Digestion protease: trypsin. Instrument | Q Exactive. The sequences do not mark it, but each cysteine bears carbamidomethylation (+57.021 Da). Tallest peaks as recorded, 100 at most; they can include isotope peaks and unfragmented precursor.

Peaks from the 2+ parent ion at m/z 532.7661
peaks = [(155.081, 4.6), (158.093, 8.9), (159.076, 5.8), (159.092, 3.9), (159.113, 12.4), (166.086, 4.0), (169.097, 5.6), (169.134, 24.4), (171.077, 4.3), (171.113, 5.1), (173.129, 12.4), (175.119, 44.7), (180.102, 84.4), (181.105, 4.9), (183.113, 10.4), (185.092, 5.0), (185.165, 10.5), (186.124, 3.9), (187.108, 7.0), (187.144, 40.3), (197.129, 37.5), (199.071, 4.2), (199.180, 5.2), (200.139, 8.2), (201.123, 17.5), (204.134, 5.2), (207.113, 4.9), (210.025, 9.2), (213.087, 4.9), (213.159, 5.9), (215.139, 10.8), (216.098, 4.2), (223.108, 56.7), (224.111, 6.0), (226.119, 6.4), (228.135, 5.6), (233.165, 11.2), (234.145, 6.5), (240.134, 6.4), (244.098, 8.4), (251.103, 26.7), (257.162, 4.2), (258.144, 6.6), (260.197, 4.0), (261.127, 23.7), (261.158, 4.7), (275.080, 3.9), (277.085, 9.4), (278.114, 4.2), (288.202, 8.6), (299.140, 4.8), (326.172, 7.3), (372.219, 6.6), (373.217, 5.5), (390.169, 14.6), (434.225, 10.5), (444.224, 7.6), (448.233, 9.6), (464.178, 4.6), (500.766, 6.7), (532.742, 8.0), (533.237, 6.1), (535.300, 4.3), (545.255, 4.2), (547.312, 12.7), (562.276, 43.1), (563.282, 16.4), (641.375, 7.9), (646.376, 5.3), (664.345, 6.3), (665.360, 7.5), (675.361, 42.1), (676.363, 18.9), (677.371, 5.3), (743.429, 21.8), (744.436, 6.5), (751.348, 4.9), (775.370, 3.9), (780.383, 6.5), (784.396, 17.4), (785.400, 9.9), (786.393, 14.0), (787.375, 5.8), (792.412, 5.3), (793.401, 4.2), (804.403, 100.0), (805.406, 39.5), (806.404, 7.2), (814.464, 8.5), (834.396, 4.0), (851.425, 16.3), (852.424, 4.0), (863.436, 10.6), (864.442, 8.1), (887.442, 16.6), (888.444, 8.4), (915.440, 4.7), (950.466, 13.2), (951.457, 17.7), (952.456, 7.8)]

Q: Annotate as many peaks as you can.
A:
ion	m/z
y1-NH3	158.093
y1	175.119
b2-CH4SO	197.129
b2	261.127
y2	288.202
b3-CH4SO	326.172
b3	390.169
y3	448.233
precursor-CH4SO++	500.766
y4-NH3	545.255
y4	562.276
y4 M+1	563.282
y5	675.361
y5 M+1	676.363
y5 M+2	677.371
y6-H2O	786.393
y6-NH3	787.375
y6	804.403
y6 M+1	805.406
y6 M+2	806.404
y7-CH4SO	887.442
y7-CH4SO M+1	888.444

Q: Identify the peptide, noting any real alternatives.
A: LM(+15.99)EINCIR (prob. 0.99)

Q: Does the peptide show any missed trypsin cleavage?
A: No site was missed.